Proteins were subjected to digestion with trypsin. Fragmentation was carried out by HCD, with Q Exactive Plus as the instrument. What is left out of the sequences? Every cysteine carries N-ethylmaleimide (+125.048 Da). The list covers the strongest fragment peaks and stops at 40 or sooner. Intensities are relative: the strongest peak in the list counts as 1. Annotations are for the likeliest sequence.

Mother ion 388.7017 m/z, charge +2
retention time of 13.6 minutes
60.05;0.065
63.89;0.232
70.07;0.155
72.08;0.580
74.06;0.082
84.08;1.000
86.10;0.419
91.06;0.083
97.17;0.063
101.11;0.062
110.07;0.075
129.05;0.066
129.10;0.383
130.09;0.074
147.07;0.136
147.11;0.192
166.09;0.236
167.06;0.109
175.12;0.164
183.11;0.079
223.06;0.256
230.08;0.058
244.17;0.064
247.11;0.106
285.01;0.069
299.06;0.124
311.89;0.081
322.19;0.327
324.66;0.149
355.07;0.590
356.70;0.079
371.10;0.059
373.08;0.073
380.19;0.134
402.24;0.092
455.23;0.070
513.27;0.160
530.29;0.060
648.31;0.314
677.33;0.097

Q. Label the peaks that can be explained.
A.
60.05 imm(S)
70.07 imm(P)
72.08 imm(V)
84.08 imm(K-NH3)
101.11 imm(K)
129.10 y1-H2O
130.09 y1-NH3
147.11 y1
183.11 b2-CH4SO
247.11 b2
356.70 precursor-CH4SO^2
380.19 precursor-NH3^2
402.24 y4
513.27 y5-NH3
530.29 y5
677.33 y6

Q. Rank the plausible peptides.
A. VM[Oxidation]QPSAK (99%)

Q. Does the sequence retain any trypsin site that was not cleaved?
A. Zero missed sites.

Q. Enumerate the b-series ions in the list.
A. b2.